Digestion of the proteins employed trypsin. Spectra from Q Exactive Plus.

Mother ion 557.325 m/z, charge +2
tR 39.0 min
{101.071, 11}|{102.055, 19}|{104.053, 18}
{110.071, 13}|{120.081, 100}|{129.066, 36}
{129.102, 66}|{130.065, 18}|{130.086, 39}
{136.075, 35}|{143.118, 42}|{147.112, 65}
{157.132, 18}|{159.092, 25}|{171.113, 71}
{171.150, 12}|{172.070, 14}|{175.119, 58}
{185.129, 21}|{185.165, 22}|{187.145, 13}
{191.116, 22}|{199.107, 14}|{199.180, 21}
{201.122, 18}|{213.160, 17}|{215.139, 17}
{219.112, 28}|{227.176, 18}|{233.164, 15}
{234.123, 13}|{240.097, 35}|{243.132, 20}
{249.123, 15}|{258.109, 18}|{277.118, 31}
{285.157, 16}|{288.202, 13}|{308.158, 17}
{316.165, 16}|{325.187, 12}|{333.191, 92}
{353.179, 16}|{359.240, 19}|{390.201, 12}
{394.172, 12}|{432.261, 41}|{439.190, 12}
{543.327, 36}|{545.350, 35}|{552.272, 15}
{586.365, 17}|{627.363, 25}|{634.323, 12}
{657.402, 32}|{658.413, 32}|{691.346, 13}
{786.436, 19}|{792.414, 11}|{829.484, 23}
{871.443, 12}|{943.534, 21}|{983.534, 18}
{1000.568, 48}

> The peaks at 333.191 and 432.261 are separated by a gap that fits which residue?
The residue mass of valine (V) is 99.068, which matches the gap of 99.070.

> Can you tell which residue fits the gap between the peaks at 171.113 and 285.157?
Gap 114.044: asparagine (N), residue mass 114.043.

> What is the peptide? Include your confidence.
LGNGNILVWK
Assignment confidence: firm
Other candidates: nothing close

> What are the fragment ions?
[(147.112, "y1"), (333.191, "y2"), (432.261, "y3"), (545.350, "y4"), (829.484, "y7"), (943.534, "y8"), (1000.568, "y9"), (171.113, "b2"), (285.157, "b3"), (129.102, "y1-18"), (130.086, "y1-17"), (316.165, "y2-17"), (983.534, "y9-17"), (439.190, "b5-17"), (552.272, "b6-17"), (143.118, "a2"), (159.092, "imm(W)")]

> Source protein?
Uncharacterized protein At5g02240 (At5g02240, Q94EG6), residues 146 to 155 (other genes whose proteins hold it: 4).